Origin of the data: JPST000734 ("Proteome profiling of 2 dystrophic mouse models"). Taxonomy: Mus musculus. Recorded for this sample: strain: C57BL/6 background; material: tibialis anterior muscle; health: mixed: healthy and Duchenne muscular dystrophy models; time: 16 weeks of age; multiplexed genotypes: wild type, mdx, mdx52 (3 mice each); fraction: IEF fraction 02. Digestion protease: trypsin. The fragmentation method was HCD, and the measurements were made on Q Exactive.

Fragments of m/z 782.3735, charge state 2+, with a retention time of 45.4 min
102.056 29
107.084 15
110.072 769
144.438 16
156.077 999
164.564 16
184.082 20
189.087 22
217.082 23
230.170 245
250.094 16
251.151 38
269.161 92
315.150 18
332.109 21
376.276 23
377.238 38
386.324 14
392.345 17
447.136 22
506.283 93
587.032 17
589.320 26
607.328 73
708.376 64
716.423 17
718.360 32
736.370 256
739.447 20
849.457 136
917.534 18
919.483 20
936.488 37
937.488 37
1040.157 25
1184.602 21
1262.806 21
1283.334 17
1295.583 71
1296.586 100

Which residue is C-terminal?
H, that is, histidine.

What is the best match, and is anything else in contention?
1. [TMT6plex]-FETEISEDDIH: 99%

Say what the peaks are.
156.077 → y1 +H
269.161 → y2 +I
377.238 → b1 +[TMT6plex]-F
506.283 → b2 +E
607.328 → b3 +T
736.370 → b4 +E
849.457 → b5 +I
936.488 → b6 +S
1295.583 → b9 +EDD
251.151 → y2-H2O
589.320 → b3-H2O
718.360 → b4-H2O
708.376 → a4
189.087 → internal SE-CO
217.082 → internal SE
332.109 → internal SED
447.136 → internal SEDD
102.056 → imm E
110.072 → imm H
230.170 → cleaved tag
937.488 → b6 M+1
1296.586 → b9 M+1

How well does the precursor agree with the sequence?
With a calculated m/z of 782.3724, the error comes to +1.4 ppm.

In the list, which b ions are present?
b1, b2, b3, b4, b5, b6 and b9.

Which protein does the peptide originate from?
Titin (Ttn, A2ASS6), residues 13915 to 13925.

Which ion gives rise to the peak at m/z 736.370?
The signal at m/z 736.370 corresponds to b4, namely the first 4 residues (FETE), charge 1+.